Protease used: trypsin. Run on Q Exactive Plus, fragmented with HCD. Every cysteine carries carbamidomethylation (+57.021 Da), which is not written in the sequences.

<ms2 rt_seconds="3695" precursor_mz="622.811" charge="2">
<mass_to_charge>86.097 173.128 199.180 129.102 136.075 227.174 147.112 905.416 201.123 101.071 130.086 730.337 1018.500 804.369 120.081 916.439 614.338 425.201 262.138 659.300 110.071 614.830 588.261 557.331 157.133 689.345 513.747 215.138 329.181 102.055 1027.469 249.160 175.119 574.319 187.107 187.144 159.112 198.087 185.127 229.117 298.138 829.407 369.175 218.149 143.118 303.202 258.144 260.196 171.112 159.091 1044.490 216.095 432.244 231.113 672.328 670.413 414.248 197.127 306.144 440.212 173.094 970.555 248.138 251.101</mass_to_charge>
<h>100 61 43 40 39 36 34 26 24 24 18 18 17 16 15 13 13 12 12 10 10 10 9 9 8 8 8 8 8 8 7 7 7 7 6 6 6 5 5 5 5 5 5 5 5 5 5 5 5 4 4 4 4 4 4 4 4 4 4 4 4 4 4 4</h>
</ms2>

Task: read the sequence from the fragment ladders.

Precursor m/z = 622.811, charge = 2+, neutral mass = 1243.607 Da.

y ladder (C-terminus first), start = water + proton (19.018):
y1 147.112: +128.094 = K
y2 262.138: +115.026 = D
y3 425.201: +163.063 = Y
y4 588.261: +163.060 = Y
y5 659.300: +71.039 = A
y6 730.337: +71.037 = A
y7 829.407: +99.070 = V
y8 916.439: +87.032 = S
y9 1044.490: +128.051 = Q
Taking the last y ion from MH+ leaves 200.12 = possibly L/I + S, or T + V

The b ions, taken from the N-terminus, build up from a proton (1.007):
b2 201.123: +200.116 = possibly L/I + S, or T + V
b3 329.181: +128.058 = Q

Putting the steps together: {200.116}QSVAAYYDK. This is not a full sequence.

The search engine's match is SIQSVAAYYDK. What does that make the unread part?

SI weighs 200.116, for the gap of 200.116.
Total: 1243.608 Da calculated, 1243.607 Da from the precursor.

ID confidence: 99%
Ions assigned:
m/z 86.097: immonium L/I
m/z 101.071: immonium Q
m/z 129.102: y1-H2O
m/z 130.086: y1-NH3
m/z 136.075: immonium Y
m/z 143.118: internal VA-CO
m/z 147.112: y1
m/z 159.112: internal SV-CO
m/z 171.112: internal VA
m/z 173.128: a2
m/z 187.107: internal SV
m/z 198.087: internal QS-H2O
m/z 201.123: b2
m/z 216.095: internal QS
m/z 258.144: internal SVA
m/z 262.138: y2
m/z 306.144: internal AAY
m/z 329.181: b3
m/z 425.201: y3
m/z 513.747: y9-H2O^2
m/z 588.261: y4
m/z 659.300: y5
m/z 730.337: y6
m/z 829.407: y7
m/z 916.439: y8
m/z 1027.469: y9-NH3
m/z 1044.490: y9
Likely interfering peptide: ILITDDAAEGVK, 2+, precursor 622.84. Ions: b2 227.174, y3 303.202, y4 432.244, y6 574.319, y7 689.345, y8 804.369, y9 905.416, y10 1018.500